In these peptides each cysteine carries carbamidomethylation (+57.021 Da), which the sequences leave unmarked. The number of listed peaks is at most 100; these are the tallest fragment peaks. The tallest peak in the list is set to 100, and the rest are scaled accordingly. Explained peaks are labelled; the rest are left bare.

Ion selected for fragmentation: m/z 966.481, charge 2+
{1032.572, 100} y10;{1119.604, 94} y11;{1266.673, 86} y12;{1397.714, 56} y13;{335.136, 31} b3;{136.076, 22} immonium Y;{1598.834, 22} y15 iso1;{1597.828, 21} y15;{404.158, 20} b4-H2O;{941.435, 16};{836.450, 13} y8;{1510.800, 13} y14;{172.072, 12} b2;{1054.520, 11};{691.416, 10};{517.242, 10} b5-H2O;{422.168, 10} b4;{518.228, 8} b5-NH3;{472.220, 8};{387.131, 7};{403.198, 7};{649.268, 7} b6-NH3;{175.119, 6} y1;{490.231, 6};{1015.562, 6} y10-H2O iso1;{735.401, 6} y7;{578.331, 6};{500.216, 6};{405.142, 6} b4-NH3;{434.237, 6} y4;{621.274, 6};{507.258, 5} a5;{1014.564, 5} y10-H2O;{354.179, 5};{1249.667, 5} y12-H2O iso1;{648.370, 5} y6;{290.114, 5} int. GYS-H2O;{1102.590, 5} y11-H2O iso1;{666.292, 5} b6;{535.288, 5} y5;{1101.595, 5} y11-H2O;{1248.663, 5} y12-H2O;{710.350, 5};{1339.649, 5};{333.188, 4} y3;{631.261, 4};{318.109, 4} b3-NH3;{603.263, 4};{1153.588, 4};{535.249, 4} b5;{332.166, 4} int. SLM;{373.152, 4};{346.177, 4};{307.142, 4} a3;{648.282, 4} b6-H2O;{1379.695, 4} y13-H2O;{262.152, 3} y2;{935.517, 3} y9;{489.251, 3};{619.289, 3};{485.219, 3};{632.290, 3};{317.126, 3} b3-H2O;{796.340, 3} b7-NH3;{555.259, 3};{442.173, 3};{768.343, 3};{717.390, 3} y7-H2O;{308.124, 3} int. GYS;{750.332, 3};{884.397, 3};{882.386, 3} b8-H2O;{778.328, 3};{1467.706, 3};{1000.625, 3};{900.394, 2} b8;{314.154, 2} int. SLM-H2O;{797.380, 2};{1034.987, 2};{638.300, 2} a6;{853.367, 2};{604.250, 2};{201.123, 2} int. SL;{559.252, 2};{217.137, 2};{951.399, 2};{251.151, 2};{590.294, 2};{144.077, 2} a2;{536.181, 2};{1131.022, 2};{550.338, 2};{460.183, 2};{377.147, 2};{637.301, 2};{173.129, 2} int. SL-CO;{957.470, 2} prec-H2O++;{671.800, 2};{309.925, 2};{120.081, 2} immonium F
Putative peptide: NGYSLMFSPVTSLTTASR (confidence 99%)
Modifications: none
Monoisotopic mass: 1930.9459 Da
Matched intensity: 78%
Cleavages seen: 16 of 17
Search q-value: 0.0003
Protein match: Histone-lysine N-methyltransferase SETD5 (SETD5, Q9C0A6)
Residues: 883-900
Protein's organism: Homo sapiens
Apparently also in the isolation window: LHDLVLPLVM[+15.9949]GVQQGEVLGSSPYTSSR (3+), giving 251.15 = b2; 578.33 = b5; 691.42 = b6; 710.35 = y6; 797.38 = y7; 941.44 = y9; 1000.63 = b9; 1054.52 = y10; 1153.59 = y11; 1339.65 = y13; 1467.71 = y14

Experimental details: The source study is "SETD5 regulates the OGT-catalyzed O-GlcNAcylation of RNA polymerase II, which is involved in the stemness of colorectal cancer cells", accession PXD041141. Taxon: Homo sapiens. The sample: strain: HEK293T; material: cells, anti-FLAG immunoprecipitate (SETD5 gel band); genotype: Flag-SETD5 and OGT overexpression; treatment: Thiamet-G (OGA inhibitor); extract: anti-FLAG immunoprecipitation, in-gel tryptic digest. Protease for the digest: trypsin. The spectra come from Orbitrap Fusion Lumos, and fragmentation was by HCD.